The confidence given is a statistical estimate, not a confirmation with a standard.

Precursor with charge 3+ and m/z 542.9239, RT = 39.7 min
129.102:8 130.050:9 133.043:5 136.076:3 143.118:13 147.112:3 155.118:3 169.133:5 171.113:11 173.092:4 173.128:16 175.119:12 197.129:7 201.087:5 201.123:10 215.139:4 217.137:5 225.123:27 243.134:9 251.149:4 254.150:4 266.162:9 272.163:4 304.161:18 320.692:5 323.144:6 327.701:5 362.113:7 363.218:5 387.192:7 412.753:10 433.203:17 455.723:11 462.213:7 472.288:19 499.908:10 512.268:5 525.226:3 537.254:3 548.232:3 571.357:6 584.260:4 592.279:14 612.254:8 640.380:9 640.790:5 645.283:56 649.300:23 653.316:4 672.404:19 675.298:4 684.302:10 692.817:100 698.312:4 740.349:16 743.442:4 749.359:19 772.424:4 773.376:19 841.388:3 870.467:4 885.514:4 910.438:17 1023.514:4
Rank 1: [+42.0106]-SLSNC[+57.0215]LHKPDEER (leaning); or [+42.0106]-SLSNC[+57.0215]IHKPDEER (doubtful)
Observed mass: 1625.750 Da
Fragment annotation, assuming the first: 130.050 -> b1 | 133.043 -> C(cam) immonium | 173.128 -> int(LS-CO) | 175.119 -> y1 | 201.123 -> int(LS) | 215.139 -> a2 | 225.123 -> b2-H2O | 243.134 -> b2 | 251.149 -> int(LH) | 266.162 -> int(HK) | 304.161 -> y2 | 323.144 -> y5++ | 362.113 -> int(SNC[+57.0215]) | 387.192 -> y6++ | 433.203 -> y3 | 455.723 -> y7++ | 462.213 -> y11+++ | 499.908 -> y12+++ | 512.268 -> y8++ | 525.226 -> int(NC[+57.0215]LH) | 548.232 -> y4 | 592.279 -> y9++ | 640.790 -> y10-NH3++ | 645.283 -> y5 | 649.300 -> y10++ | 684.302 -> y11-NH3++ | 692.817 -> y11++ | 740.349 -> y12-H2O++ | 749.359 -> y12++ | 773.376 -> y6 | 910.438 -> y7 | 1023.514 -> y8

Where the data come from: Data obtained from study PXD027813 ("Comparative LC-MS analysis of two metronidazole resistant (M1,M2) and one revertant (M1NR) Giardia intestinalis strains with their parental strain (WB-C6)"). Species sampled: Giardia lamblia ATCC 50803. Sample details: material: trophozoite cells; medium: TYI-S-33; strain: WB-C6; genotype: parental, metronidazole sensitive. Proteins were cut into peptides with trypsin. Fragment spectra were generated by HCD and measured on Q Exactive Plus.